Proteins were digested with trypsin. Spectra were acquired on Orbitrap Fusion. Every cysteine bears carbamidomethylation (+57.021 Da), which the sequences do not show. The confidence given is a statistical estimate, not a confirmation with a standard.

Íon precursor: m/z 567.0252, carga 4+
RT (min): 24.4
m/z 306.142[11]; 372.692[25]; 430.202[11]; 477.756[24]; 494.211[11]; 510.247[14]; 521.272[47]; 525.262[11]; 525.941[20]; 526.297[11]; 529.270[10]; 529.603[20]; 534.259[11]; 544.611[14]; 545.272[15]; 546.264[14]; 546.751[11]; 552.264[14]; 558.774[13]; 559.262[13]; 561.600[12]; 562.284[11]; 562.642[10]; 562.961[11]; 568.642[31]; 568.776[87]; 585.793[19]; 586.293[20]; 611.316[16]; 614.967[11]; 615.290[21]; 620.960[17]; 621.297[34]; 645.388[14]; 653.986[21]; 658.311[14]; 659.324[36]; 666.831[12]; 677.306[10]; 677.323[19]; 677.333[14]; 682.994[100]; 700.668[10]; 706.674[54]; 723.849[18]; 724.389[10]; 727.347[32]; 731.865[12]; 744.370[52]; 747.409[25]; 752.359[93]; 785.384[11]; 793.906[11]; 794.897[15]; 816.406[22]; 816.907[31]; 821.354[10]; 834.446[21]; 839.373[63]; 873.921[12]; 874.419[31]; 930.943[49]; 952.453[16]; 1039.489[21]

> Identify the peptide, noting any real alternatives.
{"FASVNDKGEFESPIPSDNRR": "99%"}

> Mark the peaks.
y18^3 = 682.994, y13^2 = 752.359, y19^3 = 706.674, y6 = 744.370, y16^2 = 930.943, y9^2 = 521.272, y11^2 = 659.324, y16^3+i = 621.297, y6-NH3 = 727.347, y14^2+i = 816.907, y6^2 = 372.692, y8^2 = 477.756, y14^2 = 816.406, y17^3 = 653.986, y10^2+i = 586.293, y10^2 = 585.793, y12^2 = 723.849, y16^3 = 620.960, y14^3 = 544.611, y15^2 = 873.921, b3 = 306.142

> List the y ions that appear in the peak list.
y6, y8, y9, y10, y11, y12, y13, y14, y15, y16, y17, y18 and y19.

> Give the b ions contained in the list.
b3.

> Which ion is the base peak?
Peak m/z 682.994 -> y18^3: the last 18 residues (SVNDKGEFESPIPSDNRR), charge 3+.

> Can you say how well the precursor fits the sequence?
The error is -4.6 ppm relative to the theoretical m/z of 567.0278.